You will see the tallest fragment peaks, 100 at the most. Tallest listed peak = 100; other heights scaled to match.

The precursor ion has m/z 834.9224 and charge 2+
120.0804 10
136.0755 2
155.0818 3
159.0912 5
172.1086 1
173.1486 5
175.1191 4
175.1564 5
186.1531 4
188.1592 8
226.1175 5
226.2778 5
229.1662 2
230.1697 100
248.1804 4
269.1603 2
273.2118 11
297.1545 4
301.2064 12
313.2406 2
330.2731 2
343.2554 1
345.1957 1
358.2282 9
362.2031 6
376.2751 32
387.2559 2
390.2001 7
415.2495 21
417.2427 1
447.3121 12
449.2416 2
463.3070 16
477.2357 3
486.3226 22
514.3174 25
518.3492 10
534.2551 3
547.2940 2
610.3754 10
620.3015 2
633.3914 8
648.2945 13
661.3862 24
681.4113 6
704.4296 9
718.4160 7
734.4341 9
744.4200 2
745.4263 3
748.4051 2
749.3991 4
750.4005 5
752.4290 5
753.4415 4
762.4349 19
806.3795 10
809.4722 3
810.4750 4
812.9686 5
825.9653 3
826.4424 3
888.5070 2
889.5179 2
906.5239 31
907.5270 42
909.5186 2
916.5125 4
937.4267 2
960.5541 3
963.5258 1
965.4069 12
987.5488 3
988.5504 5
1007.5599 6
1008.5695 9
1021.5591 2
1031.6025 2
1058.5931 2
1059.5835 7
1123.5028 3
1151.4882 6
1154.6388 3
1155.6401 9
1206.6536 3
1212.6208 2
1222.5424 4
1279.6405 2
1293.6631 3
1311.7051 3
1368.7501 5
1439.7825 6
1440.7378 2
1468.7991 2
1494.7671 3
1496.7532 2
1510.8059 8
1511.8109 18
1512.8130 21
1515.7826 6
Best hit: (tmt)-C(cam)SGNWMWAAK(tmt) (secure, 99%)
Elemental formula: C69[13C]8H115N17[15N]2O18S2 | Calculated monoisotopic mass: 1667.8318 Da | Matched intensity: 30% | Bond coverage: 8 of 9 | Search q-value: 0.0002 | Source protein: Phosphoribosylformylglycinamidine synthase (PFAS, O15067) | Position in protein: 764-773 | Protein's organism: Homo sapiens | Precursor neutral mass: 1667.830 Da
Peak assignments: 230.17 intact tag, 376.28 y1, 648.29 b4, 965.41 b6, 447.31 y2, 518.35 y3, 704.43 y4, 390.20 b1, 362.20 a1, 1151.49 b7, 159.09 W immonium, 1222.54 b8, 477.24 b2, 1123.50 a7, 534.26 b3, 937.43 a6, 1021.56 y6, 620.30 a4, 1279.64 y9, 449.24 a2

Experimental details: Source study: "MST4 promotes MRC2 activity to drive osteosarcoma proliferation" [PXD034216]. Sample organism: Homo sapiens. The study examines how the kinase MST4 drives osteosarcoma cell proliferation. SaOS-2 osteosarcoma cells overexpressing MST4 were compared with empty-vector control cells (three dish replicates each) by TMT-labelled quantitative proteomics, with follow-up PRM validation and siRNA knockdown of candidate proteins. Sample conditions: strain: SaOS-2; material: osteosarcoma cells; tmt mix: MST4 overexpression and empty vector control, three replicates each. The digest was prepared with trypsin. Setup: Orbitrap Fusion, HCD.